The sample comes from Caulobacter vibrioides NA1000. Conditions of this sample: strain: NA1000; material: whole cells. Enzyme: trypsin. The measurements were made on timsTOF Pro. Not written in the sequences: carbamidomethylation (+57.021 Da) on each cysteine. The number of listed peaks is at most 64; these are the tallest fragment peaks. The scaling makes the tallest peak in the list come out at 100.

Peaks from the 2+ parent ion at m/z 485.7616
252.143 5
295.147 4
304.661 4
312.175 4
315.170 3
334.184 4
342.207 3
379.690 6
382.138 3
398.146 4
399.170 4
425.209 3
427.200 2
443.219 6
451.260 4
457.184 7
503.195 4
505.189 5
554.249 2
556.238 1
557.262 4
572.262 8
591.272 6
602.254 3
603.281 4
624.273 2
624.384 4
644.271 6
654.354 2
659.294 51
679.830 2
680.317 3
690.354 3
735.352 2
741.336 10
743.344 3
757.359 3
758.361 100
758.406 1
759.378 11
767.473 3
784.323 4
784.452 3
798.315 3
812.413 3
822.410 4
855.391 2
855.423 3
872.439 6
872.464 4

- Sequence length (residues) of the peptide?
  8 residues in total.

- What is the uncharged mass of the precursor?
  By the relation M = (m/z − 1.00728) × 2, M is 969.509 Da.

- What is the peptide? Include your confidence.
  VIVSQ(deam)MHR
Probability: 0.99

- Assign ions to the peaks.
  y6	758.361
y5	659.294
y6-NH3	741.336
y4	572.262
y3	443.219
y6^2	379.690
y2	312.175
y2-NH3	295.147
y3-H2O	425.209
y4-H2O	554.249

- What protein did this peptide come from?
  DNA-directed RNA polymerase subunit beta (rpoB, B8GZW7), residues 150 to 157.

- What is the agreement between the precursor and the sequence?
  Theoretical m/z 485.7606; mass error +2.1 ppm.

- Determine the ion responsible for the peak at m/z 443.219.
  The peak at m/z 443.219 comes from y3, that is, the last 3 residues (MHR), charge 1+.

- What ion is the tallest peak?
  The peak at m/z 758.361 belongs to y6, i.e. the last 6 residues (VSQMHR), charge 1+.